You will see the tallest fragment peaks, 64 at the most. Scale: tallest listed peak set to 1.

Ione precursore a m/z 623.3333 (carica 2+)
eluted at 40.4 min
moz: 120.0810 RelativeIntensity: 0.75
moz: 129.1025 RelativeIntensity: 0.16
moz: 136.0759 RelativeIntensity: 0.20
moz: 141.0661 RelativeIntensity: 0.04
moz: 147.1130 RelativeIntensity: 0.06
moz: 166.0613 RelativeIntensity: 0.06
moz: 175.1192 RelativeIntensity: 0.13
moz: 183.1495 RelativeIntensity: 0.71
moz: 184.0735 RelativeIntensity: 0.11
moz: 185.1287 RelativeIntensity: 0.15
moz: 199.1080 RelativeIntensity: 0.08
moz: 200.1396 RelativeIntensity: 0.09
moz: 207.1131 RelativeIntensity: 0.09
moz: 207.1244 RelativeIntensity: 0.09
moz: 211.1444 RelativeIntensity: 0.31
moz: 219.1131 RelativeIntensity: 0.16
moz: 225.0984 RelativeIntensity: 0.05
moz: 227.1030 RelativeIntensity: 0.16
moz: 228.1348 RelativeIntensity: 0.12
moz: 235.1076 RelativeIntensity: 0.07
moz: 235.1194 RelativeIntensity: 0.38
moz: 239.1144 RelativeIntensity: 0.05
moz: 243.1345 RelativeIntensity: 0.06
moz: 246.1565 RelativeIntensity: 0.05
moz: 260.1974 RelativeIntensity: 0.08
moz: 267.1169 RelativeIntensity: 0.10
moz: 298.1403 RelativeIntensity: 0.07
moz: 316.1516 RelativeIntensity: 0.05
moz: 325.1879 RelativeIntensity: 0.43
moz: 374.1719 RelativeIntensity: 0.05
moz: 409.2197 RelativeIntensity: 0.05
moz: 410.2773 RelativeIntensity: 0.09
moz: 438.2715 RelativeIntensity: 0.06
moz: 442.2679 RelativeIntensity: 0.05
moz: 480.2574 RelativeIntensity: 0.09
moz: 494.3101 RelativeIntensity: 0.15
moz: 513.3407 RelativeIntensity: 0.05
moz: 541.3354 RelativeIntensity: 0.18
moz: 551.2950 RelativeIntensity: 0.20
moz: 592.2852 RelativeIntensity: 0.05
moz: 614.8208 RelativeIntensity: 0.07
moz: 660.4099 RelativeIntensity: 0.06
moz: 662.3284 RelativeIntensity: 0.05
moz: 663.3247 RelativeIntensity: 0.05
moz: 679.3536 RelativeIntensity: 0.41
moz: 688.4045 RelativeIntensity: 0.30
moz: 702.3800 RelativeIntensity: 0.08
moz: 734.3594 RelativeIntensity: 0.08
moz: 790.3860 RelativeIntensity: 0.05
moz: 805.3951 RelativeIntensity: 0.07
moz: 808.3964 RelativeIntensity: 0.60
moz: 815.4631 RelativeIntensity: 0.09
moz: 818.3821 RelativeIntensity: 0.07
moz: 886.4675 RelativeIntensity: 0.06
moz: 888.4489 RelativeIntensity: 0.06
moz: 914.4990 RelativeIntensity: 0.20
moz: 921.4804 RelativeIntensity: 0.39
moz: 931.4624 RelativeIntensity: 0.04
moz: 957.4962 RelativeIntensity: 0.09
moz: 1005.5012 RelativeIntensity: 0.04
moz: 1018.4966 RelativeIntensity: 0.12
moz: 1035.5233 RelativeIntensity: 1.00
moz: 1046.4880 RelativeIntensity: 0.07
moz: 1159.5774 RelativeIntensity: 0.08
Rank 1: PLNLEQAAYAR
Confidence: firm
Monoisotopic mass: 1244.6513 Da
Precursor error: +0.6 ppm
Share of listed intensity explained: 54%
Cleavages seen: 9 of 10
From protein: Unconventional myosin-Ic (MYO1C, O00159)
Neutral mass: 1244.652 Da
Termini: one end was not made by the enzyme
Order taken from the database: P1-L2
Peak assignments:
ion	m/z
y9	1035.52
a2	183.15
y7	808.40
b3	325.19
y6	679.35
y8	921.48
b2	211.14
Y immonium	136.08
y5	551.30
y1	175.12
y9-NH3	1018.50
internal LN	228.13
internal AY-CO	207.11
y4	480.26
a4	410.28
internal LN-CO	200.14
internal AY	235.11
p-NH3²⁺	614.82
b4	438.27
internal LE	243.13
y7-H2O	790.39
y6-NH3	662.33
y3	409.22
y2	246.16

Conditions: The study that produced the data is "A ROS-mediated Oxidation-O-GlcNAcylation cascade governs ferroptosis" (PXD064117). The analysed material came from Homo sapiens. Digestion enzyme: trypsin. Measured on Orbitrap Fusion Lumos (HCD).